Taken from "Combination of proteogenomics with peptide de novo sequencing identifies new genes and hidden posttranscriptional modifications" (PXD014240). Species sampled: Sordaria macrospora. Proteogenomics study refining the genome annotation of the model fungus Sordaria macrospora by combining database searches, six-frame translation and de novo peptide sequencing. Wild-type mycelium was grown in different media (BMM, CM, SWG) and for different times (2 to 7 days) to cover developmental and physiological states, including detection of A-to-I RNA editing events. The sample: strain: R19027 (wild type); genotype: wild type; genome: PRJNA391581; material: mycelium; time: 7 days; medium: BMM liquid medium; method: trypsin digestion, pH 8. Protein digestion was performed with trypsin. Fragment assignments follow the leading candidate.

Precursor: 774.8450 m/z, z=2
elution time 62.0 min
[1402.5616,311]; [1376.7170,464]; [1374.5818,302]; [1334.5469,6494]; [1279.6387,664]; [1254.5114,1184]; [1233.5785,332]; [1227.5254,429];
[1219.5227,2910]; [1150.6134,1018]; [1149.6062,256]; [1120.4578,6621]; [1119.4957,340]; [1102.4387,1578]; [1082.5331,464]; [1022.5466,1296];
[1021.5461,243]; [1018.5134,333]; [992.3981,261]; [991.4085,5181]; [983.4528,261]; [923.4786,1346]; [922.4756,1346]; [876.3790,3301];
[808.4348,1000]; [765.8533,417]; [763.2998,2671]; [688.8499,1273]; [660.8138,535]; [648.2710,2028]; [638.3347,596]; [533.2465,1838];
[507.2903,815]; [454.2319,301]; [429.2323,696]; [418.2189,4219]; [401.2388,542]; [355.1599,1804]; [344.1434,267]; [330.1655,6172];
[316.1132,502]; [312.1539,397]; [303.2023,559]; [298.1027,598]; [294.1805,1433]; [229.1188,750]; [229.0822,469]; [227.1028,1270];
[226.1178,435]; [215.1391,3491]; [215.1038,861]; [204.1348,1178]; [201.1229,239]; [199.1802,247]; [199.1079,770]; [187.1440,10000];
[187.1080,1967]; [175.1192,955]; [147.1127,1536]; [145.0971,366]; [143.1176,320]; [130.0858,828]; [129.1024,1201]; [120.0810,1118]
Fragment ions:
  175.1192 y1
  418.2189 y3
  533.2465 y4
  648.2710 y5
  763.2998 y6
  876.3790 y7
  991.4085 y8
  1120.4578 y9
  1219.5227 y10
  1334.5469 y11
  215.1391 b2
  330.1655 b3
  429.2323 b4
  1374.5818 b12
  1102.4387 y9-H2O
  312.1539 b3-H2O
  187.1440 a2
  401.2388 a4
  187.1080 int. DV-CO
  201.1229 int. LD-CO
  215.1038 int. DV
  229.1188 int. LD
  344.1434 int. DVE
Peptide matches:
* TLDVEDLDDDGWR	0.99
Modifications: none | Matched intensity: 68% | Cleavages seen: 10 of 12 | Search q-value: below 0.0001 | From protein: MEK1 (mek1, A0A8S8ZES9) | Residues: 201-213 | Species: Sordaria macrospora | Observed mass: 1547.675 Da | Order not shown by the fragments: T1-L2, G11-W12